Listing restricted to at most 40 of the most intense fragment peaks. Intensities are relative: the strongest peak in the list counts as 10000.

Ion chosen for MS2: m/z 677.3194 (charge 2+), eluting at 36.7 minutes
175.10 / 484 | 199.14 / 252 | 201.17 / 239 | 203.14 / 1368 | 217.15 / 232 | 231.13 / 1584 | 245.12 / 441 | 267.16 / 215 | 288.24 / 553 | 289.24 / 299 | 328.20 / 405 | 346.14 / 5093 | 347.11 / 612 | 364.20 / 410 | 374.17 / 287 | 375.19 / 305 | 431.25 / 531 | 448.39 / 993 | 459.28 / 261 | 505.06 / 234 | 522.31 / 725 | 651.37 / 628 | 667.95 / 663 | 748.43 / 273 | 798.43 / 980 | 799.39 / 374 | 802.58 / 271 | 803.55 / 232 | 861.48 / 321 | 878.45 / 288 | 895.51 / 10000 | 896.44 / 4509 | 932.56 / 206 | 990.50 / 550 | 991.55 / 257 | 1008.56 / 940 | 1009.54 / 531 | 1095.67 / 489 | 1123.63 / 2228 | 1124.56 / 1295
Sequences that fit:
* TEDLPFEFAER	99%
Modified residues: none; Chemical formula: C61H88N14O21; Precursor error: -0.4 ppm; Intensity explained: 84%; Backbone bonds with an ion: 8 of 10; Residues the ladder does not order: T1-E2, A9-E10
Explained peaks: 895.51 y7, 346.14 b3, 896.44 y7+i, 1123.63 y9, 231.13 b2, 203.14 a2, 1124.56 y9+i, 448.39 y7²⁺, 798.43 y6, 1008.56 y8, 522.31 y4, 651.37 y5, 990.50 y8-H2O, 431.25 a4, 1009.54 y8+i, 175.10 y1, 328.20 b3-H2O, 799.39 y6+i, 375.19 y3, 878.45 y7-NH3, 459.28 b4

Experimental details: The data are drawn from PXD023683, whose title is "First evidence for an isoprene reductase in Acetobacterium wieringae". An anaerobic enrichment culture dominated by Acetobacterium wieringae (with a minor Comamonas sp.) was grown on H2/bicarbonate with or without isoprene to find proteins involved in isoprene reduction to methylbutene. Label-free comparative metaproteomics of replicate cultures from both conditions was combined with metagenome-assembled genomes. Sample details: organism: enrichment culture (Acetobacterium wieringae and Comamonas sp.); material: cells; medium: H2/bicarbonate minimal medium; treatment: no isoprene; time: 10 days. Cleaved with trypsin. Fragmentation: HCD; instrument: Orbitrap Fusion Lumos. Expect fragment mass errors of up to 0.5 m/z.